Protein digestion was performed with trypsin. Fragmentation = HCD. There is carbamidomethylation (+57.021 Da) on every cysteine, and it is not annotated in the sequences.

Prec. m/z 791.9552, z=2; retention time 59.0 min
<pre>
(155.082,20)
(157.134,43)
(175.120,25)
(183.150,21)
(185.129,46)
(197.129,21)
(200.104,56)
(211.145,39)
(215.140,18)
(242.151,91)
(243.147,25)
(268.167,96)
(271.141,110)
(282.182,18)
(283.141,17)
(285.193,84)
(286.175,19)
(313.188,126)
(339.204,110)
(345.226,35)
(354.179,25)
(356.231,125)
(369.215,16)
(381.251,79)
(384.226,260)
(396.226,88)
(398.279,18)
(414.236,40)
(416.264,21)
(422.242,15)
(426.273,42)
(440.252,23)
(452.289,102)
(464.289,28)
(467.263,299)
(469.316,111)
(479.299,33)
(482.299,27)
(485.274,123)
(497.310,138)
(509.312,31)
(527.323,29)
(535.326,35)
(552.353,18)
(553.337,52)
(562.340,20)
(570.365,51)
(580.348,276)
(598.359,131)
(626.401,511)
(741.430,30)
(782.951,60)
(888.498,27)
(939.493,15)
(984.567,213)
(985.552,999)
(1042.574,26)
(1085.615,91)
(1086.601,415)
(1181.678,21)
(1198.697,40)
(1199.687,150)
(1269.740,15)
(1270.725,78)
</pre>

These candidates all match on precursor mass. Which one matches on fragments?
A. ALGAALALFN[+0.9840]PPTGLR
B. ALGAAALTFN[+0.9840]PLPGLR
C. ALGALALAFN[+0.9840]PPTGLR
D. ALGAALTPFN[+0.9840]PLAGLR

D.

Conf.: 99%
Interpreted peaks:
y9: 985.552
y6: 626.401
y10: 1086.601
b7-H2O: 580.348
b5: 384.226
y11: 1199.687
b6: 497.310
b7: 598.359
b4: 313.188
a5: 356.231
a6: 469.316
int(PLAG): 339.204
int(PLAGL): 452.289
b3: 242.151
a4: 285.193
y12: 1270.725
parent-H2O^2: 782.951
int(GAA): 200.104
a7: 570.365
b2: 185.129
a2: 157.134
int(PL): 211.145
y3: 345.226
b6-H2O: 479.299
y7: 741.430
y8: 888.498
y1: 175.120
int(PL-CO): 183.150
int(LT-H2O): 197.129
y11-H2O: 1181.678
y4: 416.264
int(LT): 215.140
int(PLA): 282.182
b10-H2O: 939.493